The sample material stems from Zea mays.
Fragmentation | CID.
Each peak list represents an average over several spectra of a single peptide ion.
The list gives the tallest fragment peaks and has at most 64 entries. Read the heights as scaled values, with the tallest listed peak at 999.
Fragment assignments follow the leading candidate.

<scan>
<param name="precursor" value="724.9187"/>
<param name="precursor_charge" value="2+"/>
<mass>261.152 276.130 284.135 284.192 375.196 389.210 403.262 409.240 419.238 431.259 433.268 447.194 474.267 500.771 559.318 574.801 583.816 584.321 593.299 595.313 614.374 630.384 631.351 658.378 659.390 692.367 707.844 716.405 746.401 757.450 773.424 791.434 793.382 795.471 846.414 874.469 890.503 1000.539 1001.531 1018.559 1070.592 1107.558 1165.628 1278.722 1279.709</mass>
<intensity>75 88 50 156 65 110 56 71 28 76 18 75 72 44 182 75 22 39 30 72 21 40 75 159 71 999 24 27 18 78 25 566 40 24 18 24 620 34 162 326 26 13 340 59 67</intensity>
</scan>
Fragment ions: 692.367 y5 | 890.503 y7 | 791.434 y6 | 1165.628 y9 | 1018.559 y8 | 559.318 b5 | 1001.531 y8-NH3 | 658.378 b6 | 284.192 b3 | 389.210 int. IFQ | 276.130 int. FQ | 757.450 b7 | 431.259 b4 | 261.152 int. IF | 574.801 y9-NH3²⁺ | 631.351 y10-NH3²⁺ | 447.194 int. PWY | 474.267 int. FQVV | 595.313 y4 | 409.240 y3 | 659.390 b6 iso1 | 1279.709 y10 iso1 | 375.196 int. FQV | 1278.722 y10 | 403.262 a4 | 284.135 int. PW | 630.384 a6 | 716.405 precursor-NH3²⁺
First choice: AVIFQVVPWYVK (prob. 99%)
Modifications: none; Elemental formula: C74H109N15O15; Theoretical neutral mass: 1447.8228 Da; Intensity explained: 92%; Bond coverage: 8 of 11; Order not fixed by the main ion series: A1-V2, Y10-K12